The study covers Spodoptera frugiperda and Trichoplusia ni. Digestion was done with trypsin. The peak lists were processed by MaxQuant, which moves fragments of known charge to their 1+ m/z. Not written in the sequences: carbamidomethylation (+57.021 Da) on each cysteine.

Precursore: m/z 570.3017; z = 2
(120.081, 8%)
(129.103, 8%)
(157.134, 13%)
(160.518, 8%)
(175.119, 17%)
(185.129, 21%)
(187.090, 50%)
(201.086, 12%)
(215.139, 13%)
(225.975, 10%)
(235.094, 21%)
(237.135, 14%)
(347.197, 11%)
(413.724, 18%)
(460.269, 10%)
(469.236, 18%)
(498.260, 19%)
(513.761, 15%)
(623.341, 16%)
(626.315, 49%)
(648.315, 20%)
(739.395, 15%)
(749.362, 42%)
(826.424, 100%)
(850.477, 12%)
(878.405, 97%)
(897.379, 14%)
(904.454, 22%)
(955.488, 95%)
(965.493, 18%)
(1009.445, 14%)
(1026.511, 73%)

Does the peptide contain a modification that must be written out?
Negative.

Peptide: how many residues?
9 residues long.

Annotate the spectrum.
{"y1 +R": 175.119, "y3 +HW": 498.260, "y4 +Q": 626.315, "y5 +I": 739.395, "y6 +S": 826.424, "y6 2+": 413.724, "y7 +E": 955.488, "y8 +A": 1026.511, "y8 2+": 513.761, "b2 +LA": 185.129, "b8": 965.493, "y7-H2O 2+": 469.236, "a2": 157.134, "int(AE)": 201.086}

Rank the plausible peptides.
#1 LAESIQHWR (confidence 99%)